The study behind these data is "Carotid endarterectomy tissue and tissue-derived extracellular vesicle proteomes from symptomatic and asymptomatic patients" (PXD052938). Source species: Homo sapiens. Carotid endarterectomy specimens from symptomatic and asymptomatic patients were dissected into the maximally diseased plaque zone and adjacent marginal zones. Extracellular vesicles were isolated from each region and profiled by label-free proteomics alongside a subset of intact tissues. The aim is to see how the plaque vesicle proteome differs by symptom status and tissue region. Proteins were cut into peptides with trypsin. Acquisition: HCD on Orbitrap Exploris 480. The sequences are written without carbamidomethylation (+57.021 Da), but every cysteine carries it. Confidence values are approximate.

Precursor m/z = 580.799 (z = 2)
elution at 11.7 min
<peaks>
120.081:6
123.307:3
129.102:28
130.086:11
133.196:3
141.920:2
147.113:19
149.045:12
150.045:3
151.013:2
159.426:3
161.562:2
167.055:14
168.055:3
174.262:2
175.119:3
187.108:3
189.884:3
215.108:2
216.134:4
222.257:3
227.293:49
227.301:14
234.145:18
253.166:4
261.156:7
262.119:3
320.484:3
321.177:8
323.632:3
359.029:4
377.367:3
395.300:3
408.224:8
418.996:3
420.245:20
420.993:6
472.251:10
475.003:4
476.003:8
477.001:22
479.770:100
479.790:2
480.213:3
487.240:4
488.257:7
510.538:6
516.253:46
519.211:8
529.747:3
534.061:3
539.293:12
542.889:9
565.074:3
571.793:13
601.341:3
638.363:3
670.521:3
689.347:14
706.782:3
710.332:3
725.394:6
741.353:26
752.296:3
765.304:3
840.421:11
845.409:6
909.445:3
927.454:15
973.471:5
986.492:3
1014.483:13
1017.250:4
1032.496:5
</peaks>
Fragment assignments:
y1-H2O 129.10
y1-NH3 130.09
y1 147.11
internal VS 187.11
y2-H2O 216.13
y2 234.15
y3 321.18
y4 420.25
b4 472.25
y9^2 479.77
prec-H2O^2 571.79
y7 689.35
b7 741.35
b8 840.42
b9-H2O 909.45
b9 927.45
a10 986.49
b10 1014.48
Interpretation: SDLRPGDVSSK, 99%
Mods: none; Elemental formula: C47H81N15O19; Calculated monoisotopic mass: 1159.5833 Da; Intensity explained: 47%; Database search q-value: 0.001; Organism: Homo sapiens; Measured neutral mass: 1159.583 Da; Termini: one end was not made by the enzyme; Order not shown by the fragments: S1-D2, L3-R4, P5-D7